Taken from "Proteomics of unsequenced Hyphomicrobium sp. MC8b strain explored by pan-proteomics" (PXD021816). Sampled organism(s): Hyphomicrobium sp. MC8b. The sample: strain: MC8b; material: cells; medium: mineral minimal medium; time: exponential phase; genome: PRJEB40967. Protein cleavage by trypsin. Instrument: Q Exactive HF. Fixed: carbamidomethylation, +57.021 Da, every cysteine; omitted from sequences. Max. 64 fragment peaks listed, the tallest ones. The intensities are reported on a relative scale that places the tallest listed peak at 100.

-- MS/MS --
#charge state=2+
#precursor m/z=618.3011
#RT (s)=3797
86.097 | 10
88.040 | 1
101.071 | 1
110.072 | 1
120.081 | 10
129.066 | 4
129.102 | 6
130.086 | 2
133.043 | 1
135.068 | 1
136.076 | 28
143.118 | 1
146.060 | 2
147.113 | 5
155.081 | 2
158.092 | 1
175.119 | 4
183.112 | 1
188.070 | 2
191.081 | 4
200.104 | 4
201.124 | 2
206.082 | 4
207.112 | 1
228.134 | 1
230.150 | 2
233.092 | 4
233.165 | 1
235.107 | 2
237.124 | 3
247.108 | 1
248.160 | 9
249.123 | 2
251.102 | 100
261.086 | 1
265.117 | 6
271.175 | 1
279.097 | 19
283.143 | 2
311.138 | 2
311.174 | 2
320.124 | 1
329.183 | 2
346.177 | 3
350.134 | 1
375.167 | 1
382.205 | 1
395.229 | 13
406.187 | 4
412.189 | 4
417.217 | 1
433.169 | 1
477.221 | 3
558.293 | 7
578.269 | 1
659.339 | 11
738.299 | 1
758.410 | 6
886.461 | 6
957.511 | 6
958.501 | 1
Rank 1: DYAGAVTYFTK
ID confidence: very high, 99%
Alternative assignments: none
Molecular formula: C58H82N12O18
Precursor error: +0.5 ppm
Explained intensity: 81%
Protein match: Tetratricopeptide repeat-containing protein (SAMN04488557_2848, A0A1I7NQG7)
Protein positions: 395-405
Neutral mass: 1234.588 Da
Peak annotations:
y1+	147.11
y2+	248.16
y3+	395.23
y4+	558.29
y5+	659.34
y6+	758.41
y8+	886.46
y9+	957.51
b2+	279.10
b3+	350.13
y1-H2O+	129.10
y1-NH3+	130.09
y2-H2O+	230.15
b2-H2O+	261.09
a1+	88.04
a2+	251.10
internal AG-CO	101.07
internal AG	129.07
internal VT-H2O	183.11
internal AGA	200.10
internal VT	201.12
internal YA-CO	207.11
internal GAV	228.13
internal YA	235.11
internal TY-CO	237.12
internal TY-H2O	247.11
internal FT	249.12
internal TY	265.12
internal YF-CO	283.14
internal YF	311.14
internal GAVT	329.18
internal TYF	412.19
imm F	120.08
imm Y	136.08
Likely also present: IFGFYNAGQDCTAACR [z=3] - y1+ 175.12, y3+ 406.19, y4+ 477.22, y5+ 578.27, y6+ 738.30